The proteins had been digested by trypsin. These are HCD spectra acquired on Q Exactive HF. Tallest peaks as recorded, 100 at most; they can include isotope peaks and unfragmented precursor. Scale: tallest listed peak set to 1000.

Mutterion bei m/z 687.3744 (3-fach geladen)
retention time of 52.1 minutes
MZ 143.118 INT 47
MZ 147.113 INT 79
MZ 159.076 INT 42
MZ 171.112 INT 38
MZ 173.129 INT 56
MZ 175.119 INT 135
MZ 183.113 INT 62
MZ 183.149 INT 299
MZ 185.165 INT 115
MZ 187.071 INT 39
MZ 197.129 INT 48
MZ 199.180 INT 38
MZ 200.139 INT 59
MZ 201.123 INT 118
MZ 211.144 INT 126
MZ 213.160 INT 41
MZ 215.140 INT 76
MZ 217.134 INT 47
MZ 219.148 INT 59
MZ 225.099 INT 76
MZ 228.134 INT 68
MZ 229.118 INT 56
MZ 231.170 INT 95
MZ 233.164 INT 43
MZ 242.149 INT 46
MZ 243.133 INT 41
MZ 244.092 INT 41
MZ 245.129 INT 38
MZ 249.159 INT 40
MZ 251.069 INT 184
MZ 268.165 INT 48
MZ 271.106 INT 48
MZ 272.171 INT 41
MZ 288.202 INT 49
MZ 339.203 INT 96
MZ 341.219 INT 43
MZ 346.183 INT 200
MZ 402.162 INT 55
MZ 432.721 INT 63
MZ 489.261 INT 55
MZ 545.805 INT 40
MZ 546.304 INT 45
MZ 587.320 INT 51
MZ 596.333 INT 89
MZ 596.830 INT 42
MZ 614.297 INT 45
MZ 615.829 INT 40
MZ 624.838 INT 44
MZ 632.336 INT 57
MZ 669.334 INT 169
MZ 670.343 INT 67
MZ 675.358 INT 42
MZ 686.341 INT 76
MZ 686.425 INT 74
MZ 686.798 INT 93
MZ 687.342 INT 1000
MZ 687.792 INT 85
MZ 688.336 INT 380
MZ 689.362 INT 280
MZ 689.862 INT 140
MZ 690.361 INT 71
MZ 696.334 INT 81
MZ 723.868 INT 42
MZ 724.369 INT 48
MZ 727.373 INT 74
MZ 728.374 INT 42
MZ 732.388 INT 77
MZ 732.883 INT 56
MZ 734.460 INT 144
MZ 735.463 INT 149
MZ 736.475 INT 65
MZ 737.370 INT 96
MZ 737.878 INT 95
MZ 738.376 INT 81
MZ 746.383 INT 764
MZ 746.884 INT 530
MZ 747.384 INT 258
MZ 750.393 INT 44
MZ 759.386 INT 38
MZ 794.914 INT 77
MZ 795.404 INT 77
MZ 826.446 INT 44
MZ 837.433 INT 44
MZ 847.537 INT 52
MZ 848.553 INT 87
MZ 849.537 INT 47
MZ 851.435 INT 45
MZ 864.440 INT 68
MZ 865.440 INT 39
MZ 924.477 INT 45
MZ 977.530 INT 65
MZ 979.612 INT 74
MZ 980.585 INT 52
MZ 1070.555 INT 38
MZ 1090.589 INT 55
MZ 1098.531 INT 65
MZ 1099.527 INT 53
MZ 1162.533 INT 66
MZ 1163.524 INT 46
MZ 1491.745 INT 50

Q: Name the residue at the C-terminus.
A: L/I = leucine or isoleucine.

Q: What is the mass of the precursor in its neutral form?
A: 2059.101 Da; that is (m/z − 1.00728) times 3.

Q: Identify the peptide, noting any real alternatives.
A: HSFEIIHLLTGENPLQVL (99%)

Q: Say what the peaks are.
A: 231.170 y(2) | 225.099 b(2) | 614.297 b(5) | 727.373 b(6) | 864.440 b(7) | 432.721 b(7)++ | 977.530 b(8) | 489.261 b(8)++ | 1090.589 b(9) | 545.805 b(9)++ | 596.333 b(10)++ | 624.838 b(11)++ | 689.362 b(12)++ | 1491.745 b(13) | 746.383 b(13)++ | 794.914 b(14)++ | 851.435 b(15)++ | 213.160 y(2)-H2O | 341.219 y(3)-H2O | 587.320 b(10)-H2O++ | 615.829 b(11)-H2O++ | 737.370 b(13)-H2O++ | 339.203 internal PLQ | 402.162 internal TGEN | 546.304 b(9)++ iso1 | 596.830 b(10)++ iso1 | 689.862 b(12)++ iso1 | 690.361 b(12)++ iso2 | 728.374 b(6) iso1 | 737.878 b(13)-H2O++ iso1 | 738.376 b(13)-H2O++ iso2 | 746.884 b(13)++ iso1 | 747.384 b(13)++ iso2 | 865.440 b(7) iso1

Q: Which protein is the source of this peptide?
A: Small ribosomal subunit protein uS7 domain-containing protein (pdam_00010671, A0A3M6T723, Pocillopora damicornis), residues 123 to 140.

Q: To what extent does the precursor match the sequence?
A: The computed m/z is 687.3774; the error is therefore -4.3 ppm.